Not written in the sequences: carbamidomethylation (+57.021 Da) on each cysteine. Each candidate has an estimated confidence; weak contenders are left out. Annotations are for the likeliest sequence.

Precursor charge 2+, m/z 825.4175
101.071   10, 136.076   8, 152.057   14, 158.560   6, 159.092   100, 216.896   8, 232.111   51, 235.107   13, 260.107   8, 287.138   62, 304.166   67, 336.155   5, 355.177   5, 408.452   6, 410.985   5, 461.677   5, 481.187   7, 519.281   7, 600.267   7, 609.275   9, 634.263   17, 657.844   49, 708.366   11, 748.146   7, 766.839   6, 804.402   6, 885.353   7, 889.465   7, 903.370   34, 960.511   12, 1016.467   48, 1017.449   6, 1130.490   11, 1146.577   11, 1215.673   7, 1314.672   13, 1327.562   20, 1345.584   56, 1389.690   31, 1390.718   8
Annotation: 101.071 is immonium Q | 136.076 is immonium Y | 159.092 is immonium W | 235.107 is b2 | 336.155 is b3 | 355.177 is int(PAW) | 519.281 is y5 | 657.844 is y12²⁺ | 708.366 is y13²⁺ | 889.465 is y8 | 960.511 is y9 | 1146.577 is y10 | 1314.672 is y12
Leading candidate: AYTPAWAEQITGVSR (confidence 0.90)
PTMs: none
Formula: C74H112N20O23
Monoisotopic mass: 1648.8209 Da
Share of listed intensity explained: 33%
Protein match: Respiratory nitrate reductase 1 alpha chain (narG, P09152)
Species: Escherichia coli
Measured neutral mass: 1648.820 Da
Residues the ladder does not order: A1-Y2, P4-A5, E8-I10, T11-R15

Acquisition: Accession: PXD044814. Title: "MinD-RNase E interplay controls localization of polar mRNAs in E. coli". Material from Escherichia coli was analysed. The peptides come from proteins digested with trypsin. Instrument: Q Exactive Plus. Fragment peaks have been charge-reduced to 1+ wherever their charge could be determined.